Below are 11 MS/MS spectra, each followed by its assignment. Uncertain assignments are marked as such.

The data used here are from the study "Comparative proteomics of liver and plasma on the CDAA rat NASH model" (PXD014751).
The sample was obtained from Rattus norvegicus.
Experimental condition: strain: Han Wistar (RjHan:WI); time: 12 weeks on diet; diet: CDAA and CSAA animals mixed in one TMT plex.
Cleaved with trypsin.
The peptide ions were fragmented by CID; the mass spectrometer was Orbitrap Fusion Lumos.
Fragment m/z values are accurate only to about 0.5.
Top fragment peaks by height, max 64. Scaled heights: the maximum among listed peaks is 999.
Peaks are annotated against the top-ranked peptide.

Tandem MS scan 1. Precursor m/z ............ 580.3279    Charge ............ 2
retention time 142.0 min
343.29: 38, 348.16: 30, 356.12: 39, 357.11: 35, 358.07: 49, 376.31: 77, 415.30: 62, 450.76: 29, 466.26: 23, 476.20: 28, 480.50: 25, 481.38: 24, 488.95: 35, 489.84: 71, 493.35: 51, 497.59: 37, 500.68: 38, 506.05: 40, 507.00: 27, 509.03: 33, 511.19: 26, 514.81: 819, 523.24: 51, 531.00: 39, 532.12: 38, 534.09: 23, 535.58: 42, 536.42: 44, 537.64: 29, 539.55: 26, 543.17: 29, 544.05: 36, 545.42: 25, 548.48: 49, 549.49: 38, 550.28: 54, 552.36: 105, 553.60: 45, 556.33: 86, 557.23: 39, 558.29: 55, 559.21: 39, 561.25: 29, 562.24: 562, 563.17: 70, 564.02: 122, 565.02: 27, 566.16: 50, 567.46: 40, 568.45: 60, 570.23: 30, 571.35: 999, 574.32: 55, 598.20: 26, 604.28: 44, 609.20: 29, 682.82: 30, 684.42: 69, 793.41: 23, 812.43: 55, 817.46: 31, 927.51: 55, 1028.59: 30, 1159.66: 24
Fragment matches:
348.16	y3
476.20	y4
604.28	y5
817.46	y8
343.29	b1
556.33	b4
684.42	b5
812.43	b6
927.51	b7
1028.59	b8
571.35	precursor-18(2+)
557.23	b4 13C
ID: [TMT6plex]-IGGVQQDTI
Confidence: moderate, 80%
Neutral mass: 1158.641 Da

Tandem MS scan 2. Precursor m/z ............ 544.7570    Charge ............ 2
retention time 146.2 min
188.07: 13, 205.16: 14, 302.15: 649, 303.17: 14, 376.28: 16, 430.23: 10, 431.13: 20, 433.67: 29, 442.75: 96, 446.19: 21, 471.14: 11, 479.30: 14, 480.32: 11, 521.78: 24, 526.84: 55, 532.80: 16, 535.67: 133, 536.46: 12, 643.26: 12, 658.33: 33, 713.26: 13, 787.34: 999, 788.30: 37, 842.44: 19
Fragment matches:
302.15	y2
431.13	y3
446.19	b2
658.33	b4
787.34	b5
535.67	precursor-18(2+)
788.30	b5 13C
ID: [TMT6plex]-DTPDEPW
Confidence: very strong, 98%
Error: -2.8 ppm
Organism: Rattus norvegicus
Neutral mass: 1087.499 Da

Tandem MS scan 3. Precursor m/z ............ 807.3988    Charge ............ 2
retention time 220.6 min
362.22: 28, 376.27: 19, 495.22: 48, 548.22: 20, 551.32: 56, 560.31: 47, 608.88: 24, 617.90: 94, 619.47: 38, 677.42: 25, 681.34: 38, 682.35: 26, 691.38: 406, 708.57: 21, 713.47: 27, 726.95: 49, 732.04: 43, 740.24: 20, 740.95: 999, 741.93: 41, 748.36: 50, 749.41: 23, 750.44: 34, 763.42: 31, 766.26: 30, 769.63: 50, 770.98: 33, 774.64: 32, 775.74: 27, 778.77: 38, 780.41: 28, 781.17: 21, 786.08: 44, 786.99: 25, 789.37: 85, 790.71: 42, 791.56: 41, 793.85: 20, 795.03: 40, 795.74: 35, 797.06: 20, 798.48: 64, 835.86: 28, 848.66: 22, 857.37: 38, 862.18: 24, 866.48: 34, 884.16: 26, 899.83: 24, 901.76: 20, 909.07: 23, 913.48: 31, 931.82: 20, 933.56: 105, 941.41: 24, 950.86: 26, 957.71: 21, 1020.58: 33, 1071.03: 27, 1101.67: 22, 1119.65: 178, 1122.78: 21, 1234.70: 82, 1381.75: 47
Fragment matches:
495.22	y4
681.34	y6
866.48	y8
619.47	b3
933.56	b6
1020.58	b7
1119.65	b8
1234.70	b9
1381.75	b10
362.22	y3-18
1101.67	b8-18
798.48	precursor-18(2+)
ID: [TMT6plex]-IEFEGQSVDFVD
Confidence: very strong, 99%
Error: +0.4 ppm
Organism: Rattus norvegicus
Neutral mass: 1612.783 Da

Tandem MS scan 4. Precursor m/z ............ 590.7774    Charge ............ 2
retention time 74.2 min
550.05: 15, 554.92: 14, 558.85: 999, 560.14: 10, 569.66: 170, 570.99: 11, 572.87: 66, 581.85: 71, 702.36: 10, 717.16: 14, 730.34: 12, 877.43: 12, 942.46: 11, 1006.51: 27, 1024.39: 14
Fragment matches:
877.43	b5
1006.51	b6
581.85	precursor-18(2+)
ID: [TMT6plex]-SYSYM[Oxidation]ER
Confidence: moderate, 75%
Neutral mass: 1179.540 Da

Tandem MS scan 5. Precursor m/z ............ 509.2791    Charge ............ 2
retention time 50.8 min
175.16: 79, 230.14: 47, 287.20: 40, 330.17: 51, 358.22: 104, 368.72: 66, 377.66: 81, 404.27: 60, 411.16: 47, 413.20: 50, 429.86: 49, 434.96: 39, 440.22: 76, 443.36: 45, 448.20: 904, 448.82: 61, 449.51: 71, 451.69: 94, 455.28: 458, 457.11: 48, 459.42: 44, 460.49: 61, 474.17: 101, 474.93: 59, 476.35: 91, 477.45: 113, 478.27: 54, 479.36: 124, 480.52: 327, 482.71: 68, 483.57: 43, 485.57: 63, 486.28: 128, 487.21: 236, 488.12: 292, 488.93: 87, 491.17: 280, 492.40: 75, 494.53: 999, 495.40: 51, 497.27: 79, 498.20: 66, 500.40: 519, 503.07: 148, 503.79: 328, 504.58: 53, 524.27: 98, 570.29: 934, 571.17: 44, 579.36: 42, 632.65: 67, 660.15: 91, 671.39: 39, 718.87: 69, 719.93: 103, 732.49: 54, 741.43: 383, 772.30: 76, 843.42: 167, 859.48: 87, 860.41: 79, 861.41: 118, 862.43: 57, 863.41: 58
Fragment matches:
175.16	y1
448.20	y4
287.20	b1
358.22	b2
455.28	b3
570.29	b4
671.39	b5
772.30	b6
843.42	b7
500.40	precursor-18(2+)
571.17	b4 13C
ID: [TMT6plex]-GAPDTTAR
Confidence: strong, 95%
Error: -1.7 ppm
Organism: Rattus norvegicus
Neutral mass: 1016.544 Da

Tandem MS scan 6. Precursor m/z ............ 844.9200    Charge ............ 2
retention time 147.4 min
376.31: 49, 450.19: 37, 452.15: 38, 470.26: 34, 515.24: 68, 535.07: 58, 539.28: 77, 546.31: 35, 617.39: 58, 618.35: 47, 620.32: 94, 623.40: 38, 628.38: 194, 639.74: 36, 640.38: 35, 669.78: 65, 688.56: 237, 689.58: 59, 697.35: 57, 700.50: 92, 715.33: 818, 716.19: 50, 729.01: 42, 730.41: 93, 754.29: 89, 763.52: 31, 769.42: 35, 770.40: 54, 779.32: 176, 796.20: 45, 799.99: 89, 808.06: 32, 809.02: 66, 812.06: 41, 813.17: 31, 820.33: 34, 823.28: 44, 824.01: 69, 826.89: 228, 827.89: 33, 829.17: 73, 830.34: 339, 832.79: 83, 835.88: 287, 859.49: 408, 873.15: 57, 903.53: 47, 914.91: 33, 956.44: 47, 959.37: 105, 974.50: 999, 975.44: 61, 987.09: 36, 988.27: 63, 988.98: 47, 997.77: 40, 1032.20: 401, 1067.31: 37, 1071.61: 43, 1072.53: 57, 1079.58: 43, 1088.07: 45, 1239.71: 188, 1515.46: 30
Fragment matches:
450.19	y4
715.33	y7
830.34	y8
959.37	y9
1072.53	y10
546.31	b3
617.39	b4
730.41	b5
859.49	b6
974.50	b7
1071.61	b8
1239.71	b10
697.35	y7-18
956.44	b7-18
835.88	precursor-18(2+)
716.19	y7 13C
975.44	b7 13C
ID: [TMT6plex]-STQALEDPPAC[Carbamidomethyl]GTL
Confidence: very strong, 99%
Error: -2.1 ppm
Organism: Rattus norvegicus
Neutral mass: 1687.825 Da

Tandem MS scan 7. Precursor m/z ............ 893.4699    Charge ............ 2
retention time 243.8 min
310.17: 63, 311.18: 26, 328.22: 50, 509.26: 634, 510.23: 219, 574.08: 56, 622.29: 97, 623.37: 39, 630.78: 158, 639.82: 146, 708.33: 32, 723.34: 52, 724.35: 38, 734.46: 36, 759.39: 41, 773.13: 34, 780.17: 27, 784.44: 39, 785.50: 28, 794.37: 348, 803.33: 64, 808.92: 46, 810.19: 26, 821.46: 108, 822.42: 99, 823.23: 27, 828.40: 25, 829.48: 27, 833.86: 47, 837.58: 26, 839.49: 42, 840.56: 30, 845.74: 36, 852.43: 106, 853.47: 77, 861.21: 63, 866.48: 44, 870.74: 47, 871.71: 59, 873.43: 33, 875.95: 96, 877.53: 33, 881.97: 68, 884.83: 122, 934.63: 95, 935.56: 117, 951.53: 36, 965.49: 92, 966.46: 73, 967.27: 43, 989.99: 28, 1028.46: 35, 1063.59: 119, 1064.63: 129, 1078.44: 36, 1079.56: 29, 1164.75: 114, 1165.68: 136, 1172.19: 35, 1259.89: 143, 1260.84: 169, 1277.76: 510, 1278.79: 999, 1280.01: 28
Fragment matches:
311.18	y2
509.26	y4
622.29	y5
723.34	y6
852.43	y7
965.49	y8
708.33	b4
821.46	b5
934.63	b6
1063.59	b7
1164.75	b8
1277.76	b9
1259.89	b9-18
884.83	precursor-18(2+)
510.23	y4 13C
623.37	y5 13C
ID: [TMT6plex]-DSYLILETLPTEY
Confidence: very strong, 99%
Error: -1.9 ppm
Organism: Rattus norvegicus
Neutral mass: 1784.925 Da

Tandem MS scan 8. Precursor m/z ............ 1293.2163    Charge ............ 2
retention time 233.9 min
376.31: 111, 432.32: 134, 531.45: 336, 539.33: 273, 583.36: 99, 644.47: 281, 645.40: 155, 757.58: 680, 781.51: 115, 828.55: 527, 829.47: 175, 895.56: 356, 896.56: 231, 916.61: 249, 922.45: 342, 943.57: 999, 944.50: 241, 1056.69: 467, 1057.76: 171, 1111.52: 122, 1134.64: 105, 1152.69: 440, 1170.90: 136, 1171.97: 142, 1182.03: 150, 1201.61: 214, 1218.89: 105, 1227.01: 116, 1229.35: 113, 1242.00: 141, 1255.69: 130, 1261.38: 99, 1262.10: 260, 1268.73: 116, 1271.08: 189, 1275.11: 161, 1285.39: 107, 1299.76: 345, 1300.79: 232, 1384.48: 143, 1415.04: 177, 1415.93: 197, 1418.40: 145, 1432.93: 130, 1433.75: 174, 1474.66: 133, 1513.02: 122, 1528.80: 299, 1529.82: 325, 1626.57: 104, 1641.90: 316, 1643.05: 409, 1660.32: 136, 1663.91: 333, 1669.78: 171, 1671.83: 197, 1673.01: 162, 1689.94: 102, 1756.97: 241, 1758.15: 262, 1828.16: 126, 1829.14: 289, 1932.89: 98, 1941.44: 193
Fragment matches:
376.31	y1
539.33	y2
781.51	y4
895.56	y5
1152.69	y8
1299.76	y9
1528.80	y11
1641.90	y12
1756.97	y13
432.32	b2
531.45	b3
644.47	b4
757.58	b5
828.55	b6
943.57	b7
1056.69	b8
1432.93	b11
1689.94	b14
1134.64	y8-18
1268.73	b10-17
645.40	b4 13C
829.47	b6 13C
896.56	y5 13C
944.50	b7 13C
1057.76	b8 13C
1300.79	y9 13C
1529.82	y11 13C
1758.15	y13 13C
ID: [TMT6plex]-TTVLLADINDFGTVNEIYK[TMT6plex] picked at isotope +1
Confidence: very strong, 99%
Neutral mass: 2584.418 Da (M+1 peak)

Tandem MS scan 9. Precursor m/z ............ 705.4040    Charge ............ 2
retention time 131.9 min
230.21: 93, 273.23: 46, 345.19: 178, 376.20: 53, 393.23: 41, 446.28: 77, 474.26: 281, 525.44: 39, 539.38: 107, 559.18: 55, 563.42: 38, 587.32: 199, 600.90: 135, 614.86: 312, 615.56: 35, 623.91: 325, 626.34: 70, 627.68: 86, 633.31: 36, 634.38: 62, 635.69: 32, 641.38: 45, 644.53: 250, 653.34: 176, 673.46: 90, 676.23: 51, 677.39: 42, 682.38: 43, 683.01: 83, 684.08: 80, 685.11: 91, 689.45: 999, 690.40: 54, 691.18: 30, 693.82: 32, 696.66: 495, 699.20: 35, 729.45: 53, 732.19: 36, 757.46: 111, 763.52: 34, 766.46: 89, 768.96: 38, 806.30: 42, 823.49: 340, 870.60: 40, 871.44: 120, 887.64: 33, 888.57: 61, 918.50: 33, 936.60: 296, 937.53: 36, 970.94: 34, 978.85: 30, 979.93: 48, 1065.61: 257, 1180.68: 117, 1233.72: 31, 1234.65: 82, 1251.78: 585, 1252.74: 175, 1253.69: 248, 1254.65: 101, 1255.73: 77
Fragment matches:
539.38	y2
653.34	y3
766.46	y4
823.49	y5
936.60	y6
1065.61	y7
345.19	b1
474.26	b2
587.32	b3
757.46	b5
871.44	b6
614.86	b7(2+)
626.34	b4-18
446.28	a2
729.45	a5
696.66	precursor-18(2+)
937.53	y6 13C
ID: [TMT6plex]-DELGLNK[TMT6plex]Y
Confidence: very strong, 99%
Error: -2.4 ppm
Organism: Rattus norvegicus
Neutral mass: 1408.793 Da

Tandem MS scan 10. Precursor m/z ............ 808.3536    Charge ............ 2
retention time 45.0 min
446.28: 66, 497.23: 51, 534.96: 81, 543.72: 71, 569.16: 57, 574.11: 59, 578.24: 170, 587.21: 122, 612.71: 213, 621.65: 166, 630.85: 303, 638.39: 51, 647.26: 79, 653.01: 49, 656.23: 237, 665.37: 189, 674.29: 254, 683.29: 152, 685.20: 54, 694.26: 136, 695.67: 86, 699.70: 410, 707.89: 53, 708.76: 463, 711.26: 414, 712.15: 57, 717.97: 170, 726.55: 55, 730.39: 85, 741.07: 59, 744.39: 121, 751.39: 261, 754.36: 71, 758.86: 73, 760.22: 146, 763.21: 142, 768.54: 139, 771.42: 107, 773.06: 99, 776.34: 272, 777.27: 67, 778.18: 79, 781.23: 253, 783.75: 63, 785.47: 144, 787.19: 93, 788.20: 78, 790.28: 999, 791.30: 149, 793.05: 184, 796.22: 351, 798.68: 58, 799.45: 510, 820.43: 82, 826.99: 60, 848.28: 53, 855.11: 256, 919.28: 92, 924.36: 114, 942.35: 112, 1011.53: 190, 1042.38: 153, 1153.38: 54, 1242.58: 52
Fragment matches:
587.21	y6
674.29	y7
848.28	y9
1042.38	y11
446.28	b2
574.11	b3
711.26	b4
768.54	b5
942.35	b7
630.85	b11(2+)
717.97	b13(2+)
569.16	y6-18
656.23	y7-18
1153.38	y12-17
694.26	b4-17
751.39	b5-17
924.36	b7-18
1011.53	b8-18
1242.58	b11-18
683.29	a4
799.45	precursor-18(2+)
712.15	b4 13C
ID: [TMT6plex]-SEQHGSSSGSSSSY
Confidence: very strong, 99%
Error: -2.1 ppm
Organism: Homo sapiens
Neutral mass: 1614.693 Da

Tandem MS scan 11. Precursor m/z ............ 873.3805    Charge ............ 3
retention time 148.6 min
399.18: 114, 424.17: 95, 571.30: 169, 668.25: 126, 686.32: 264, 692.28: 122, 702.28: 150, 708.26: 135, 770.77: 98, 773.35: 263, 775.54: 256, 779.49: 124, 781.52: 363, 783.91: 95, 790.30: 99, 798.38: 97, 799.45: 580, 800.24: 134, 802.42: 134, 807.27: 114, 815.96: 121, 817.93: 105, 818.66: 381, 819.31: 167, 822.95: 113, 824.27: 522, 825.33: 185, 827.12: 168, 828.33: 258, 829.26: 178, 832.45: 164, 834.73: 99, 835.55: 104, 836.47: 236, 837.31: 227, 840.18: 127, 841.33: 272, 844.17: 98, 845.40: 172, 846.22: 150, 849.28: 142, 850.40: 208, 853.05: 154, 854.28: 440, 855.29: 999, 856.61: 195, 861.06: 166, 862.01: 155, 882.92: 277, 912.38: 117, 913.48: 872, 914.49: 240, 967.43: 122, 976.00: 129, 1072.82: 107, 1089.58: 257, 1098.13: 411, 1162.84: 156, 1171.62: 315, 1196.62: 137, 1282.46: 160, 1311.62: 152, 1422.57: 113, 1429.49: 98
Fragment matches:
424.17	y3
668.25	y5
854.28	y7
1422.57	y12
571.30	b4
686.32	b5
799.45	b6
913.48	b7
1196.62	b10
1311.62	b11
818.66	b14(2+)
882.92	b15(2+)
976.00	b17(2+)
1098.13	b19(2+)
1171.62	b20(2+)
914.49	b7 13C
ID: [TMT6plex]-AAAQDINPADDPNNQGEDEFEE
Confidence: strong, 90%
Error: -2.2 ppm
Neutral mass: 2617.120 Da